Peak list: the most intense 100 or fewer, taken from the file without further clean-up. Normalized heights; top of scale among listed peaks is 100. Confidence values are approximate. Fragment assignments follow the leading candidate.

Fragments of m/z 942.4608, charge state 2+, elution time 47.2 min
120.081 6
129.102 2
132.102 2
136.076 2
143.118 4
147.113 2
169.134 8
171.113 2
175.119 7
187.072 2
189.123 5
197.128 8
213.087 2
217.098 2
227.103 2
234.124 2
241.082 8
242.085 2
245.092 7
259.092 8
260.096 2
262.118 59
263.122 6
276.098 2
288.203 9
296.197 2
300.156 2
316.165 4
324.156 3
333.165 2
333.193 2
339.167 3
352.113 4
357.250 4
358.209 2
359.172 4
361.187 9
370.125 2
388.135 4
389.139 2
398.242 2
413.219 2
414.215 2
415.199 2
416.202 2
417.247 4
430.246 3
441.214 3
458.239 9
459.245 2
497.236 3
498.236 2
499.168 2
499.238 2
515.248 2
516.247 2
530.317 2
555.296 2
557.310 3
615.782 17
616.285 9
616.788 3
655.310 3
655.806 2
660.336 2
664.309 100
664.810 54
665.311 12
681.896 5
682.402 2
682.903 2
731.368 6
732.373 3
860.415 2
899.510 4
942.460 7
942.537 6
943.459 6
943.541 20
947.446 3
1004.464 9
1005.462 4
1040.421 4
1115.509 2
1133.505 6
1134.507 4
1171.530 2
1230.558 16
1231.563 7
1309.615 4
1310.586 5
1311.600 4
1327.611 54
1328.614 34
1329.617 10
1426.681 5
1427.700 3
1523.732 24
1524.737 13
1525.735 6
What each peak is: 175.119: y1 +R | 288.203: y2 +L | 417.247: y3 +E | 660.336: y5 +NE | 731.368: y6 +A | 860.415: y7 +E | 947.446: y8 +S | 1004.464: y9 +G | 1133.505: y10 +E | 1230.558: y11 +P | 615.782: y11++ | 1327.611: y12 +P | 664.309: y12++ | 1426.681: y13 +V | 1523.732: y14 +P | 262.118: b2 +FN | 361.187: b3 +V | 458.239: b4 +P | 557.310: b5 +V | 1310.586: y12-NH3 | 655.310: y12-H2O++ | 245.092: b2-NH3 | 441.214: b4-NH3 | 234.124: a2 | 333.193: a3 | 430.246: a4 | 942.460: p++ | 169.134: internal VP-CO | 187.072: internal EG | 197.128: internal VP | 227.103: internal PE | 241.082: internal EE-H2O | 259.092: internal EE | 296.197: internal VPV | 324.156: internal PPE | 120.081: imm. F | 242.085: internal EE-H2O M+1 | 260.096: internal EE M+1 | 263.122: b2 M+1 | 459.245: b4 M+1 | 616.285: y11++ M+1 | 616.788: y11++ M+2 | 655.806: y12-H2O++ M+1 | 664.810: y12++ M+1 | 665.311: y12++ M+2 | 732.373: y6 M+1 | 1005.462: y9 M+1 | 1134.507: y10 M+1 | 1231.563: y11 M+1 | 1311.600: y12-NH3 M+1 | 1328.614: y12 M+1 | 1329.617: y12 M+2 | 1524.737: y14 M+1 | 1525.735: y14 M+2
Match: FNVPVPPEGSEANEELR
Confidence: almost certain, 99%
Modified residues: none; Chemical formula: C82H126N22O29; Calculated mass: 1882.9061 Da; Precursor mass error: +0.5 ppm; Explained intensity: 81%; Backbone bonds with an ion: 14 of 16; Source protein: Protein kinase C beta type (PRKCB, P05771); Order not shown by the fragments: F1-N2, N13-E14

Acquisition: Organism of origin: Homo sapiens. Sample conditions: clinical group: histologically normal; time: adult; material: monocytes; extract: basic reversed-phase peptide fractionation; method: basic reversed-phase fractionation, LTQ Orbitrap Elite; fraction: 04. These are HCD spectra.